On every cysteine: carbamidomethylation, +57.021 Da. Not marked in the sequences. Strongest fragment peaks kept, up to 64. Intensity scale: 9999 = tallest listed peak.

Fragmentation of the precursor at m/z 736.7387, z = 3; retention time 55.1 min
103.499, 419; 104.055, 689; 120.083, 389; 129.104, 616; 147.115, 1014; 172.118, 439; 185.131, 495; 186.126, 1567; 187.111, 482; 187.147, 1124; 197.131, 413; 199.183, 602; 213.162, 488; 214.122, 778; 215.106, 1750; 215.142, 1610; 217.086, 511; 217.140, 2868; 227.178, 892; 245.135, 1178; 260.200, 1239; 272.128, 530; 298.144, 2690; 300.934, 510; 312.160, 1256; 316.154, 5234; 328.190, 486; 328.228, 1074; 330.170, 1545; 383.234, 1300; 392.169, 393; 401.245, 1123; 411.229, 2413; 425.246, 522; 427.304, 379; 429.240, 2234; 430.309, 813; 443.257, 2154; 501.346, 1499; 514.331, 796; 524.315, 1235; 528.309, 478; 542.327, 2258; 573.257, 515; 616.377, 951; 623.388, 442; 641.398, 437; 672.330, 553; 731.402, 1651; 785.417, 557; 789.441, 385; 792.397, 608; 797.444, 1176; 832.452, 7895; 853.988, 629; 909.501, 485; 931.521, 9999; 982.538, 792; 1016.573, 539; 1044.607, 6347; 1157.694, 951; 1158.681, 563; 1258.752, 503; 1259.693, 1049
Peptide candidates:
* MLEQLSGTTHEVLTAVHLTK [toss-up]
Interpreted peaks:
- 147.115: y1
- 797.444: y15^2
- 853.988: y16^2
- 982.538: y18^2
- 245.135: b2
- 129.104: y1-18
- 909.501: y17-17^2
- 217.140: a2
- 104.055: imm M
Likely co-fragmented peptide: VDTLLVTDDAGILK (2+), giving b2 215.106, y2 260.200, b3 316.154, b4 429.240, y4 430.309, y5 501.346, b5 542.327, y6 616.377, b6 641.398, y7 731.402, y8 832.452, y9 931.521, y10 1044.607, y11 1157.694

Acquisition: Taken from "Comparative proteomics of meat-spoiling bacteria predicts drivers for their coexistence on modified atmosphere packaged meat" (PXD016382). Conditions of this sample: material: bacterial cells; medium: meat simulation medium; time: exponential growth phase. Proteins were digested with trypsin. Fragmentation by HCD; spectra measured on Q Exactive HF-X.